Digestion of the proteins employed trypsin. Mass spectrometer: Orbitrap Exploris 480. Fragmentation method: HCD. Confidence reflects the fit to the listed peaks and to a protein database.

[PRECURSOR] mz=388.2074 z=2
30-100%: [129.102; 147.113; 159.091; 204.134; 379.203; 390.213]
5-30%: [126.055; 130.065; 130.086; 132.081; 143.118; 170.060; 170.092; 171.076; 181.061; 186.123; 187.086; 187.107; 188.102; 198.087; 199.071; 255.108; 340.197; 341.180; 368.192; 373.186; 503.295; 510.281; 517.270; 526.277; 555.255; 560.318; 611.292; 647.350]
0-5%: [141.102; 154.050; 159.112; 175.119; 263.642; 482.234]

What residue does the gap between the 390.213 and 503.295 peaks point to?
Here the gap is 113.082, a match for leucine or isoleucine (L/I) with its residue mass of 113.084.

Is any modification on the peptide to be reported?
Negative.

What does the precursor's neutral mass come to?
It is 774.400 Da, since (m/z − 1.00728) × 2 gives that value.

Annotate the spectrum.
| m/z | ion |
|---|---|
| 147.113 | y1 +K |
| 204.134 | y2 +G |
| 390.213 | y3 +W |
| 503.295 | y4 +L |
| 560.318 | y5 +G |
| 647.350 | y6 +S |
| 129.102 | y1-H2O |
| 130.086 | y1-NH3 |
| 186.123 | y2-H2O |
| 187.107 | y2-NH3 |
| 373.186 | y3-NH3 |
| 198.087 | b2-H2O |
| 199.071 | b2-NH3 |
| 255.108 | b3-H2O |
| 368.192 | b4-H2O |
| 555.255 | b5-NH3 |
| 611.292 | b6-H2O |
| 188.102 | a2 |
| 379.203 | p-H2O(2+) |
| 159.091 | imm(W) |

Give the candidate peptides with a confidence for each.
QSGLWGK
Assignment confidence: very strong
Could also be: n/a

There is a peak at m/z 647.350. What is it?
The m/z 647.350 peak is y6, meaning the last 6 residues (SGLWGK), charge 1+.

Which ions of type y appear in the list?
y1, y2, y3, y4, y5 and y6.

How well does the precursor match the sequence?
Taking 388.2085 as the calculated m/z, the error equals -2.8 ppm.

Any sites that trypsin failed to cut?
None were missed.